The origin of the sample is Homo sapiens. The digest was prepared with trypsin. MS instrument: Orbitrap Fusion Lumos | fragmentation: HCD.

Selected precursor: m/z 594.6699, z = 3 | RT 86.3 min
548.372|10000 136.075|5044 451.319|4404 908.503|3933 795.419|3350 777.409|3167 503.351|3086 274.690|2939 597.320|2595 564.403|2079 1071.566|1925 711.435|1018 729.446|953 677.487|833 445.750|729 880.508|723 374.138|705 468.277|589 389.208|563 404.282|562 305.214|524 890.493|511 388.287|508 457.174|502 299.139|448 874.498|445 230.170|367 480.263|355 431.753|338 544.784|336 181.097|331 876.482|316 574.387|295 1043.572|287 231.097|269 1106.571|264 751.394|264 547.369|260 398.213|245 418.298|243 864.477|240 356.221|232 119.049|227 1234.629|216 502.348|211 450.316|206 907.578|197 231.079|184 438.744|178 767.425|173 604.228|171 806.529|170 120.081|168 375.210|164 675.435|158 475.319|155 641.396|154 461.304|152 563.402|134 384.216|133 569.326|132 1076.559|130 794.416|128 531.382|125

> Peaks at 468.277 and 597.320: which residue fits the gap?
For a gap of 129.043, the match is glutamate (E), with residue mass 129.043.

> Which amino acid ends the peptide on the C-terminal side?
Lysine [K].

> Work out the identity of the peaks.
- 451.319: y(1) +K(tmtpro)
- 548.372: y(2) +P
- 274.690: y(2)^2
- 711.435: y(3) +Y
- 356.221: y(3)^2
- 874.498: y(4) +Y
- 468.277: b(1) +(tmtpro)-Y
- 597.320: b(2) +E
- 795.419: b(4) +PT
- 908.503: b(5) +I
- 1071.566: b(6) +Y
- 1234.629: b(7) +Y
- 777.409: b(4)-18
- 890.493: b(5)-18
- 569.326: a(2)
- 767.425: a(4)
- 880.508: a(5)
- 1043.572: a(6)
- 136.075: Imm-Y
- 305.214: whole tag

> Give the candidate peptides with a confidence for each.
(tmtpro)-YEPTIYYPK(tmtpro) (confidence 0.99)

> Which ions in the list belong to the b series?
b1, b2, b4, b5, b6 and b7.

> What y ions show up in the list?
y1, y2, y3 and y4.

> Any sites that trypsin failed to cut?
Zero missed sites.